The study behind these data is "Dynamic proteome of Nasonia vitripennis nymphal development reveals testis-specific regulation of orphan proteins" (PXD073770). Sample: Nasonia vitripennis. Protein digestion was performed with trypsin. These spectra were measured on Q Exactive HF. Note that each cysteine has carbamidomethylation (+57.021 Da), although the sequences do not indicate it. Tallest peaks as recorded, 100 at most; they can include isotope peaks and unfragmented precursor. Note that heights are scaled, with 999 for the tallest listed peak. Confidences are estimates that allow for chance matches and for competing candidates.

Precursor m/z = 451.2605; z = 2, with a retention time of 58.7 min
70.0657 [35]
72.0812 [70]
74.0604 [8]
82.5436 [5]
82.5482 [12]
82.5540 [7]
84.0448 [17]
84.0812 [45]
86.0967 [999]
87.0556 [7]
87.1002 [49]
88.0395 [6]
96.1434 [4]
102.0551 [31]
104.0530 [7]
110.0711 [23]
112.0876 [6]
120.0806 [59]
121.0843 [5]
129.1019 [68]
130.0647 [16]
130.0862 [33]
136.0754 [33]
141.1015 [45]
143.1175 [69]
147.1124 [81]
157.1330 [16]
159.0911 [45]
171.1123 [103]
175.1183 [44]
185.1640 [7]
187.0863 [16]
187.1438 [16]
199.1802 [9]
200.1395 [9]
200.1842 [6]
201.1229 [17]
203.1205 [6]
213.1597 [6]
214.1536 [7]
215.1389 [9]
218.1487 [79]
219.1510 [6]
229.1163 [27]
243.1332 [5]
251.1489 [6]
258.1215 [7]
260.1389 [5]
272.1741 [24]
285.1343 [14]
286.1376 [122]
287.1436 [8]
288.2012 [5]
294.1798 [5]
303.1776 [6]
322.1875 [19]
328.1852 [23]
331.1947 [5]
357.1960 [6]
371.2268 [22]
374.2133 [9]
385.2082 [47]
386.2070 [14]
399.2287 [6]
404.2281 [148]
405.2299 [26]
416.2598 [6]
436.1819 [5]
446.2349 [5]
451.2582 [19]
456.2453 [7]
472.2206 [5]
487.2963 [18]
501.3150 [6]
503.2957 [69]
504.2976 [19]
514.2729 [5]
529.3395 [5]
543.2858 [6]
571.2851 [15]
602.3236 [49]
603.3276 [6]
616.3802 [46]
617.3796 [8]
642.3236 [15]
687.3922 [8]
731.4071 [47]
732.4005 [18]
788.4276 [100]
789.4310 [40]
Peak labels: 72.08 is imm. V, 84.08 is imm. K-17, 86.10 is imm. L/I, 87.10 is imm. L/I 13C, 88.04 is imm. D, 129.10 is y1-18, 130.09 is y1-17, 143.12 is a2, 147.11 is y1, 159.09 is imm. W, 171.11 is b2, 185.16 is int. LV-28, 200.14 is y2-18, 201.12 is y2-17, 213.16 is int. LV, 218.15 is y2, 219.15 is y2 13C, 229.12 is int. DL, 258.12 is int. WA, 286.14 is b3, 287.14 is b3 13C, 328.19 is int. DLV, 385.21 is int. GDLV, 404.23 is y3, 405.23 is y3 13C, 451.26 is precursor^2+, 503.30 is y4, 504.30 is y4 13C, 616.38 is y5, 617.38 is y5 13C, 731.41 is y6, 788.43 is y7, 789.43 is y7 13C
Assignment: LGDLVWAK (prob. 99%)
PTMs: none | Intensity explained: 76% | Bond coverage: 7 of 7 | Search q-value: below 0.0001 | Protein: Cytokine-like nuclear factor N-PAC (100115847, A0A7M7G5L3) | Protein positions: 7-14 | Residues the ladder does not order: none